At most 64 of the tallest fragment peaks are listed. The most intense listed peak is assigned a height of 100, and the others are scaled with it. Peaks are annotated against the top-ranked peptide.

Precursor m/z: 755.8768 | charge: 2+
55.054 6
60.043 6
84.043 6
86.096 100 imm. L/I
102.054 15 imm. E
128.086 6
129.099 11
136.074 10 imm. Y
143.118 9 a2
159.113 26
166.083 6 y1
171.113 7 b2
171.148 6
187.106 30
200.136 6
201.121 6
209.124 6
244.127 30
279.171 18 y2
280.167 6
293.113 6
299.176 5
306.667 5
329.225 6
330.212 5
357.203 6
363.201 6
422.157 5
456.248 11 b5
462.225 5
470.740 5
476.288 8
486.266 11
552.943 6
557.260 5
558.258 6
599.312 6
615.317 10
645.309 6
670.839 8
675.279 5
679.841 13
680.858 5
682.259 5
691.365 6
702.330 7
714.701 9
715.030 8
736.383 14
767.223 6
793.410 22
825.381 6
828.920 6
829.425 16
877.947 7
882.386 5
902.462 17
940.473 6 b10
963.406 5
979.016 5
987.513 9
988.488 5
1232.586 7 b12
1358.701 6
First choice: AVVDAGEINAYEIF, 75%
Observed mass: 1509.739 Da

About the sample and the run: The biological source of the sample is Haloferax mediterranei ATCC 33500. Experimental condition: strain: R-4 (ATCC 33500); material: membrane fraction (detergent micelles); genotype: wild type; treatment: anaerobic with 50 mM nitrate (denitrifying); time: 6 days anaerobic incubation; medium: 20% salt water with 0.5% yeast extract; extract: Triton X-100 solubilised membrane proteins; method: reversed-phase peptide LC, positive ESI QTOF, Auto MS/MS. Protease used: trypsin. Fragmentation mode: CID.